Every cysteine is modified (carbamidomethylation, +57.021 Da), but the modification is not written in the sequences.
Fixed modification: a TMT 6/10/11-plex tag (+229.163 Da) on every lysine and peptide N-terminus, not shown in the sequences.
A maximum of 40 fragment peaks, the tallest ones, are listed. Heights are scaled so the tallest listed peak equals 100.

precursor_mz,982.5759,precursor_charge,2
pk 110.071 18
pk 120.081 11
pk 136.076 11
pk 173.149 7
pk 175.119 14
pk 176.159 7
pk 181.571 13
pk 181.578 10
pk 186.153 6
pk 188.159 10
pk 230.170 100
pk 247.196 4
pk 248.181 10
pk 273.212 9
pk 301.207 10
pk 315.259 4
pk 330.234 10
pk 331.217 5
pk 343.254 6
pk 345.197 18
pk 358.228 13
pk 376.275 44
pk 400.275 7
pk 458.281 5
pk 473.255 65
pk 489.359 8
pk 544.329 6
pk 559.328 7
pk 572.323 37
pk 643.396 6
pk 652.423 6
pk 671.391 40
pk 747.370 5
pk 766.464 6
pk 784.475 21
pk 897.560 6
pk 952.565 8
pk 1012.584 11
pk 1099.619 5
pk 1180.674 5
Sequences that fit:
- QDVVILDSVNYIK	99%
Theoretical neutral mass: 1963.1396 Da | Precursor mass error: -1.2 ppm | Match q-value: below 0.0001 | Protein: Protein KTI12 homolog (Kti12, Q9D1R2) | Location: 73-85 | Observed mass: 1963.137 Da | Order not fixed by the main ion series: none
Peak assignments: immonium Y at 136.076, whole tag at 230.170, a1 at 330.234, b1 at 358.228, y1 at 376.275, b2 at 473.255, y2 at 489.359, a3 at 544.329, b3 at 572.323, a4 at 643.396, y3 at 652.423, b4 at 671.391, y4 at 766.464, b5 at 784.475, b6 at 897.560, y6 at 952.565, b7 at 1012.584, b8 at 1099.619, y8 at 1180.674

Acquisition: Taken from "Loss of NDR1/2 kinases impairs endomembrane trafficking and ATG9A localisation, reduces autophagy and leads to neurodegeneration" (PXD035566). organism=Mus musculus. Sample conditions: strain: C57BL/6J background; material: hippocampus; time: postnatal day 20; extract: total proteome (phospho-enrichment flow-through), high-pH reversed-phase fraction; tmt mix: 5 control and 5 Ndr1/2 double knockout hippocampi; fraction: high-pH fraction 4. The sample was digested using trypsin. MS2 spectra: HCD, acquired on Orbitrap Eclipse.